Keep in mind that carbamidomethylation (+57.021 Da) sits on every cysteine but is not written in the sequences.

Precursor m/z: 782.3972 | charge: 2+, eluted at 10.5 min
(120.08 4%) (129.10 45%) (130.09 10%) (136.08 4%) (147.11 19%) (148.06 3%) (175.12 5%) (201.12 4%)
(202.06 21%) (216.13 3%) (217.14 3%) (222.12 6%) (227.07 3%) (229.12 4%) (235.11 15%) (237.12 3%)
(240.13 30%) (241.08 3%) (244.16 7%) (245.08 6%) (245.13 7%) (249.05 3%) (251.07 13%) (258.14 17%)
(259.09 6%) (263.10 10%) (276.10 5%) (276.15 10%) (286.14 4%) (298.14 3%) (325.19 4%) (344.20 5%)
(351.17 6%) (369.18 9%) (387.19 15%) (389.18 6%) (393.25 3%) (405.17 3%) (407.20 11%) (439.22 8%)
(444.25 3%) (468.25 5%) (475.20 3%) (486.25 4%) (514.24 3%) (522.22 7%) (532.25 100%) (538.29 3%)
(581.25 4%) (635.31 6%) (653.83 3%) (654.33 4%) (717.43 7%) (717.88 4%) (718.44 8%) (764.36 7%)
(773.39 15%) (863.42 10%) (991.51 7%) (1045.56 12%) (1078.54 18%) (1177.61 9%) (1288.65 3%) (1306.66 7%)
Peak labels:
y1-H2O: 129.10
y1-NH3: 130.09
y1: 147.11
b2-H2O: 240.13
b2: 258.14
y2: 276.15
b3-H2O: 369.18
b3: 387.19
y3-H2O: 389.18
y3: 407.20
int. KEVS: 444.25
b4-H2O: 468.25
b4: 486.25
y4: 522.22
y5: 635.31
y11 2+: 653.83
y11 2+ 13C: 654.33
y12 2+: 717.88
precursor-H2O 2+: 773.39
y7: 863.42
y8: 991.51
y9: 1078.54
y10: 1177.61
b11: 1288.65
y11: 1306.66
Peptide: EKEVSKVEIDMEK
Conf.: 90%
Formula: C66H114N16O25S
Calculated monoisotopic mass: 1562.7862 Da
Share of listed intensity explained: 46%
Bond coverage: 11 of 12
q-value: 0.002
Measured neutral mass: 1562.780 Da

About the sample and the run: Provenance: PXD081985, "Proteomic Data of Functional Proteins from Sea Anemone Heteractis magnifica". Sample conditions: organism: Heteractis magnifica; material: tentacle tissue. Protease used: trypsin. The fragmentation method was HCD, and the measurements were made on Q Exactive.